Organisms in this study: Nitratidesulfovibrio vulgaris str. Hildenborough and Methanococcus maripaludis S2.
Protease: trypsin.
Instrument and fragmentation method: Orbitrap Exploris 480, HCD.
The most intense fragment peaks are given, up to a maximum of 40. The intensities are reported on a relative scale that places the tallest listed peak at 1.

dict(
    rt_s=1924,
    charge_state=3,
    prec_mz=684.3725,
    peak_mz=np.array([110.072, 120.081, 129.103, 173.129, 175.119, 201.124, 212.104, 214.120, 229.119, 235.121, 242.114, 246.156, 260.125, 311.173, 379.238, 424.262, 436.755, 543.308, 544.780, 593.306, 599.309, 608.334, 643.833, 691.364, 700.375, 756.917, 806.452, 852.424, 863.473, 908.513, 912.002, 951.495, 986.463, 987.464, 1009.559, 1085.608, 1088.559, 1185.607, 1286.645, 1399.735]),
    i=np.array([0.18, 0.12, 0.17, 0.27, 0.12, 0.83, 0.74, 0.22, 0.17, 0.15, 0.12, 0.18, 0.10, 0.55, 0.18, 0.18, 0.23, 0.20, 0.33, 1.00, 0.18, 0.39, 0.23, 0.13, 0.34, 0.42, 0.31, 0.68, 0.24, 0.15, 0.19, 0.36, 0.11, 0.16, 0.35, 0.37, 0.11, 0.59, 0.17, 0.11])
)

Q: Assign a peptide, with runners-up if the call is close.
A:
- DLPNVILTPHVGSYAVEAR 0.99

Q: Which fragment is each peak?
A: y1 at 175.12; y2 at 246.16; y8 at 852.42; y9 at 951.50; y10 at 1088.56; y10++ at 544.78; y11 at 1185.61; y11++ at 593.31; y12 at 1286.65; y12++ at 643.83; y13 at 1399.74; y13++ at 700.38; y14++ at 756.92; y15++ at 806.45; y16++ at 863.47; y17++ at 912.00; y17+++ at 608.33; b2 at 229.12; y13-H2O++ at 691.36; a2 at 201.12; int. PN at 212.10; int. NV at 214.12; int. PH at 235.12; int. PNV at 311.17; imm H at 110.07